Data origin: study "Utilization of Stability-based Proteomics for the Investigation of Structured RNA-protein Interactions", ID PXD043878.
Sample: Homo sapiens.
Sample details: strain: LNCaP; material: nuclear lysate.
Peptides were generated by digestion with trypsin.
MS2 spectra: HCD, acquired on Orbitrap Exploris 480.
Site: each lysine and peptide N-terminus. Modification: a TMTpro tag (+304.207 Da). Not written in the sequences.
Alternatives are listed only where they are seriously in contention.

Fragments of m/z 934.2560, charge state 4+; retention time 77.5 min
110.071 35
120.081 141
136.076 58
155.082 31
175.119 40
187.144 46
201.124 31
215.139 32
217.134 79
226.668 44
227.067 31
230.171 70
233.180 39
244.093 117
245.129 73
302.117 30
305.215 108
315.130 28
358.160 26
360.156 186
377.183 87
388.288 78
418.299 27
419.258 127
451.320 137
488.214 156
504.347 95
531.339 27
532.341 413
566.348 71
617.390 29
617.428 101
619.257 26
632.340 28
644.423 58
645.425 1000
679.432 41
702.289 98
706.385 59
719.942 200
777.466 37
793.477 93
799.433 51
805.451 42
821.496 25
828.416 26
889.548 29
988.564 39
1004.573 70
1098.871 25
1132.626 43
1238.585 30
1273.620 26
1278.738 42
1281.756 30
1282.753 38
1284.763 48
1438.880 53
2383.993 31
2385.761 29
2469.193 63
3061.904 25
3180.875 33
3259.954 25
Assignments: Imm-F (120.08), internal-TI-28 (187.14), internal-TI (215.14), internal-PF-28 (217.13), internal-DQ (244.09), internal-PF (245.13), whole tag (305.22), internal-NEA (315.13), internal-IED (358.16), internal-PFD (360.16), b(1) (419.26), y(1) (451.32), internal-PFDQ (488.21), a(2) (504.35), b(2) (532.34), y(2) (566.35), a(3) (617.43), internal-PFDQM (619.26), b(3) (645.43), y(3) (679.43), y(7)^2 (719.94), y(8)^2 (793.48), b(5) (889.55), internal-PETKLD (988.56), b(6) (1004.57), b(7) (1132.63), y(7) (1438.88)
Candidate: NLIPFDQMTIEDLNEAFPETKLDK
Confidence: 90%
Modifications: only the fixed ones; Chemical formula: C150[13C]21H272N32[15N]6O51S; Precursor mass error: -4.2 ppm; Matched intensity: 70%; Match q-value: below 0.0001; Protein match: ATP synthase peripheral stalk subunit d, mitochondrial (ATP5PD, O75947); Protein positions: 124-147; Order not shown by the fragments: P4-F5, M8-A16, P18-K21